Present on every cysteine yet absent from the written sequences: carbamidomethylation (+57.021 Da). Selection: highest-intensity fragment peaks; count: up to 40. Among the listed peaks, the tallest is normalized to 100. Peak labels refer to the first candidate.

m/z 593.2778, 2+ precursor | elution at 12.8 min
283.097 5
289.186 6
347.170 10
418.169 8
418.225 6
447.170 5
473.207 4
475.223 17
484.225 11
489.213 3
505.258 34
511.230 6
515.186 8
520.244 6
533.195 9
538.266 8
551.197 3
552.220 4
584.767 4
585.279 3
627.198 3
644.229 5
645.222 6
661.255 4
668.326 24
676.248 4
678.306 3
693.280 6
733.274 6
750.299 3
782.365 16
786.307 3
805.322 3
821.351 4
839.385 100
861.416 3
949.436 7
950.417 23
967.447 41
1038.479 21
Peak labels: 289.19 = y3; 347.17 = b3; 418.23 = y4; 475.22 = y9-18^2; 484.23 = y9^2; 505.26 = y5; 511.23 = y10-17^2; 584.77 = precursor-17^2; 668.33 = y6; 782.37 = y7; 839.39 = y8; 949.44 = y9-18; 950.42 = y9-17; 967.45 = y9; 1038.48 = y10
Likeliest peptide: FAQGNYSEAAK (near certain, 99%)
Mods: none
Molecular formula: C52H76N14O18
Calculated monoisotopic mass: 1184.5462 Da
Precursor error: -4.3 ppm
Intensity explained: 73%
Backbone bonds with an ion: 8 of 10
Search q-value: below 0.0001
From protein: Clathrin heavy chain 1 (CLTC, Q00610)
Location: 372-382
Termini: one end was not made by the enzyme
Order not fixed by the main ion series: A9-K11

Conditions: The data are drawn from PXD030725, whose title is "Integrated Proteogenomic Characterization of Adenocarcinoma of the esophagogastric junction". The sample was taken from Homo sapiens. The sample: material: esophagogastric junction tissue. The protease used was trypsin. Acquisition instrument: autoflex.